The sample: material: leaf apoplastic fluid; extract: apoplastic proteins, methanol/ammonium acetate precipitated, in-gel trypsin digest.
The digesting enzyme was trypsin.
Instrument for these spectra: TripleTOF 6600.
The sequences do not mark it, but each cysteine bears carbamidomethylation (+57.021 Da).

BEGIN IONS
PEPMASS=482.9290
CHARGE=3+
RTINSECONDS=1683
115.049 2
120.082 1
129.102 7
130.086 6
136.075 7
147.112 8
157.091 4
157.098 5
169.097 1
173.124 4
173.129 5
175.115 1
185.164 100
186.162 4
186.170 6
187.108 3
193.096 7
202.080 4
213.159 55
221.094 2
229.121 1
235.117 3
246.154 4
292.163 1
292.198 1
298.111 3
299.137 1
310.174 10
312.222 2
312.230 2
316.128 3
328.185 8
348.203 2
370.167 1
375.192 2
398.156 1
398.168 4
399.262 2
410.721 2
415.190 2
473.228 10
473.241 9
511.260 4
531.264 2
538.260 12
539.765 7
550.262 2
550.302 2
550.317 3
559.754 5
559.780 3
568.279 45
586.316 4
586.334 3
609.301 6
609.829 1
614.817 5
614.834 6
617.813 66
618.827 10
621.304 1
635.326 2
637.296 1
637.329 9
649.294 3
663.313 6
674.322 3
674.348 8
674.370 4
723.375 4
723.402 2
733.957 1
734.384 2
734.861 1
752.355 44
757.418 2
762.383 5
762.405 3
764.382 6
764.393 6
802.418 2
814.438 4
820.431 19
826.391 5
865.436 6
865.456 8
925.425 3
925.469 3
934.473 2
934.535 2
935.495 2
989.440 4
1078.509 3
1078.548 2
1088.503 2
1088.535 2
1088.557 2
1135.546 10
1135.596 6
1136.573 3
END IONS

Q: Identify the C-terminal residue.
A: K (lysine).

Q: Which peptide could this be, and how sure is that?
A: VLVGGSNPHIYYK
ID confidence: firm

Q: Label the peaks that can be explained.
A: 115.049 -> internal-GG, 129.102 -> y1-18, 130.086 -> y1-17, 136.075 -> immonium Y, 147.112 -> y1, 157.098 -> internal-VG, 185.164 -> a2, 186.170 -> a2 M+1, 202.080 -> internal-SN, 213.159 -> b2, 235.117 -> internal-PH, 292.163 -> y2-18, 299.137 -> internal-SNP, 310.174 -> y2, 312.230 -> b3, 316.128 -> internal-GGSN, 348.203 -> internal-PHI, 410.721 -> y6^2, 473.241 -> y3, 511.260 -> y8^2, 531.264 -> y9-17^2, 539.765 -> y9^2, 559.754 -> y10-17^2, 568.279 -> y10^2, 586.316 -> y4, 609.301 -> y11-17^2, 617.813 -> y11^2, 674.322 -> internal-PHIYY, 674.348 -> y12^2, 723.375 -> y5, 820.431 -> y6, 934.473 -> y7, 1078.548 -> y9, 1135.546 -> y10

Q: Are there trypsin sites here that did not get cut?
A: No.

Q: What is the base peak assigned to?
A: The ion a2 gives the peak at m/z 185.164; it corresponds to the first 2 residues (VL), charge 1+, minus CO.